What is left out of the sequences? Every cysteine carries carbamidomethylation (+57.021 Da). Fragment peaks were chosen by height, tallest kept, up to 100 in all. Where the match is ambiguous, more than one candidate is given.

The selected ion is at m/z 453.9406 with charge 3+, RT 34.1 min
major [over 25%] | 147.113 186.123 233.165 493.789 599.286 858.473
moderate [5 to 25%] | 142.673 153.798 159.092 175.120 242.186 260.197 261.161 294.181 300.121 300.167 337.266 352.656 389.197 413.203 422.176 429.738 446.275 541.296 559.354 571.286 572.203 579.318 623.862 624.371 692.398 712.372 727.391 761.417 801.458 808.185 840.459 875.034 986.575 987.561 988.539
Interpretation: IFIKPSDIWIK
Match confidence: 99%
Mods: none
Chemical formula: C68H106N14O15
Theoretical neutral mass: 1358.7962 Da
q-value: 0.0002
Neutral mass: 1358.800 Da
Order taken from the database: S6-D7
Peak annotations: [(147.113, "y1+"), (159.092, "imm W"), (233.165, "a2+"), (242.186, "y2-H2O+"), (260.197, "y2+"), (261.161, "b2+"), (300.121, "int. PSD"), (413.203, "int. PSDI"), (429.738, "y7++"), (446.275, "y3+"), (493.789, "y8++"), (559.354, "y4+"), (599.286, "int. PSDIW"), (623.862, "y10++"), (712.372, "int. PSDIWI"), (761.417, "y6+"), (801.458, "b7+"), (840.459, "y7-H2O+"), (858.473, "y7+"), (986.575, "y8+")]

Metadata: The sample: organism: Plasmodium falciparum; strain: NF54; extract: streptavidin pull-down of biotinylated proteins; method: nanoLC-MS/MS Orbitrap Exploris 480 DDA positive mode. The peptides result from digestion with trypsin. Precursors were fragmented using HCD.